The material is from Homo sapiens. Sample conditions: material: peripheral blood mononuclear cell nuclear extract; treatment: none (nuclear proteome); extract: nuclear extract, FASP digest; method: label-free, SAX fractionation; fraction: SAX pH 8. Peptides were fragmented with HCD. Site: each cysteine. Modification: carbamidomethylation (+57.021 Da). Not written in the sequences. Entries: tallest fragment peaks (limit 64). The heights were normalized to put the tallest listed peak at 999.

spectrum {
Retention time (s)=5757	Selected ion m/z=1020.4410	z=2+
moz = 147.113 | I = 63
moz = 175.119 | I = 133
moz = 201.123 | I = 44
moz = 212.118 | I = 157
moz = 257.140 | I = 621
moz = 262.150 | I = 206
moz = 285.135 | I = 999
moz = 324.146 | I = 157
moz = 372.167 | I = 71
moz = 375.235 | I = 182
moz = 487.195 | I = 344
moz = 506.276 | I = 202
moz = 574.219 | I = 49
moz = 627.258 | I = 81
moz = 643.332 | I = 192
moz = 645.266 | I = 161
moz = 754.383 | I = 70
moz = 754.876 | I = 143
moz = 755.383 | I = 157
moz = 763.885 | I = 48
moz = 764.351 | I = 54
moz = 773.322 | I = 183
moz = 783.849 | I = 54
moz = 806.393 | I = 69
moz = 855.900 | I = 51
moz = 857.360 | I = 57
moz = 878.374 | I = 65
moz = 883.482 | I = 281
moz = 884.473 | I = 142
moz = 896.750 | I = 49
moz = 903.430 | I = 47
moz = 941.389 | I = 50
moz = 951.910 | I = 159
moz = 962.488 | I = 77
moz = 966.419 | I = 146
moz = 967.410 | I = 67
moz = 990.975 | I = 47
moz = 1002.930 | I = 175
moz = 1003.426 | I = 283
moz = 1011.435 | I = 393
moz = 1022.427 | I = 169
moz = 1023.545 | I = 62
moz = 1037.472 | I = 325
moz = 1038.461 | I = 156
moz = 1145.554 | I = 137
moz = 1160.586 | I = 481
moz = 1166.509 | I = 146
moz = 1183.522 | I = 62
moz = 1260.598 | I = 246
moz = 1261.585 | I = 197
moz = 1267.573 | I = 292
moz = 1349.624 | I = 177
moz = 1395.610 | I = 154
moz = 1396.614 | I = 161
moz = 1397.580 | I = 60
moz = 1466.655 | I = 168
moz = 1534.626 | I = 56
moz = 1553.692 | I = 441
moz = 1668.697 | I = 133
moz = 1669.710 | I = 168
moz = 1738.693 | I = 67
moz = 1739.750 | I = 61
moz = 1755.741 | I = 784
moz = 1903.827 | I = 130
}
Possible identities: {"HFSDSAQTEACYHMLSR": 0.99}
Modified residues: only the fixed ones
Matched intensity: 66%
Bond coverage: 16 of 16
From protein: Fermitin family homolog 3 (FERMT3, Q86UX7)
Residues: 184-200
Precursor neutral mass: 2038.867 Da
Residues the ladder does not order: none
Fragment matches:
mz,ion
175.119,y1
201.123,int(LS)
257.140,a2
262.150,y2
285.135,b2
372.167,b3
375.235,y3
487.195,b4
506.276,y4
574.219,b5
627.258,b6-H2O
643.332,y5
645.266,b6
773.322,b7
806.393,y6
878.374,y15(2+)
951.910,y16(2+)
966.419,y7
1003.426,b9
1011.435,prec-H2O(2+)
1037.472,y8
1166.509,y9
1267.573,y10
1395.610,y11
1396.614,y11+i
1466.655,y12
1534.626,b13
1553.692,y13
1668.697,y14
1669.710,y14+i
1738.693,y15-NH3
1755.741,y15